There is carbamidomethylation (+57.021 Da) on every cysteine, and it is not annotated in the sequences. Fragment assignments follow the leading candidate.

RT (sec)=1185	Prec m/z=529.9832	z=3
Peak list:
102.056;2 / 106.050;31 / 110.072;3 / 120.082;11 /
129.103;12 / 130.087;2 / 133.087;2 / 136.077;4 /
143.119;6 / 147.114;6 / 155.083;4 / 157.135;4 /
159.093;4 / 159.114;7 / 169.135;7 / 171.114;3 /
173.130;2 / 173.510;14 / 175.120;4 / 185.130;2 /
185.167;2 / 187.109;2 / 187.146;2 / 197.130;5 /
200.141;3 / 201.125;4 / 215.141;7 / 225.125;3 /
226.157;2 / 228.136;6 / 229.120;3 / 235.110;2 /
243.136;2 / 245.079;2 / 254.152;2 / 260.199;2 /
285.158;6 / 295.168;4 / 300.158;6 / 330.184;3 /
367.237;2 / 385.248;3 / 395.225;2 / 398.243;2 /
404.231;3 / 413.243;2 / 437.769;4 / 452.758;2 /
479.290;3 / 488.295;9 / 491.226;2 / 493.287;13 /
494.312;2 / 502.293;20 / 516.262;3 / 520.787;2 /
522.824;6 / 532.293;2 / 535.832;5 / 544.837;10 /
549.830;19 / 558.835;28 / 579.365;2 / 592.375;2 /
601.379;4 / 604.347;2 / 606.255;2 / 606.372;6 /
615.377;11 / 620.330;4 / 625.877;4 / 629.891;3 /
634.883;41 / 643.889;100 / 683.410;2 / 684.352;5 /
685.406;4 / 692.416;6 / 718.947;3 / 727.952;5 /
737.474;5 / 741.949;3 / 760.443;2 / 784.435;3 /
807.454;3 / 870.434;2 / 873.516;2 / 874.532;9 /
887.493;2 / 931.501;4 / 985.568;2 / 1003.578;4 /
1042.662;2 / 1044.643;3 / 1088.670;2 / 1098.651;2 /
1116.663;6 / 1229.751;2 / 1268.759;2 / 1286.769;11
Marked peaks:
y1 +S: 106.050
b2 +EL: 243.136
b3 +G: 300.158
b4 +I: 413.243
b7 +HTR: 807.454
b7 2+: 404.231
b8 2+ +P: 452.758
b9 +V: 1003.578
b9 2+: 502.293
b10 +L: 1116.663
b10 2+: 558.835
b11 +L: 1229.751
b11 2+: 615.377
b12 +G: 1286.769
b12 2+: 643.889
b13 2+ +P: 692.416
b14 2+ +V: 741.949
y2-H2O: 187.109
b2-H2O: 225.125
b5-H2O: 532.293
b9-H2O: 985.568
b9-H2O 2+: 493.287
b10-H2O: 1098.651
b10-H2O 2+: 549.830
b11-H2O 2+: 606.372
b12-H2O: 1268.759
b12-H2O 2+: 634.883
b13-H2O 2+: 683.410
a1: 102.056
a2: 215.141
a4: 385.248
a10: 1088.670
LG-CO internal: 143.119
GP internal: 155.083
PV-CO internal: 169.135
LG internal: 171.114
PV internal: 197.130
GPV internal: 254.152
LGPV internal: 367.237
immonium H: 110.072
Suggested sequence: ELGIHTRPVLLGPVS
Reliability: 0.99
Competing matches: none close
Modifications: none
Elemental formula: C72H122N20O20
Monoisotopic mass: 1586.9144 Da
Matched intensity: 61%
Bond coverage: 11 of 14
Source protein: 5-methyltetrahydropteroyltriglutamate--homocysteine methyltransferase (MET6, P05694)
Observed mass: 1586.928 Da
Residues whose order the peaks leave open: E1-L2, H5-R7

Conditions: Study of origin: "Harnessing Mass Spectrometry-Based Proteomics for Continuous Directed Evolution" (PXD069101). The material is from Saccharomyces cerevisiae. Sample conditions: method: nano C18 LC, Orbitrap Fusion DDA, label-free. Proteins were subjected to digestion with trypsin. Fragmentation used: HCD.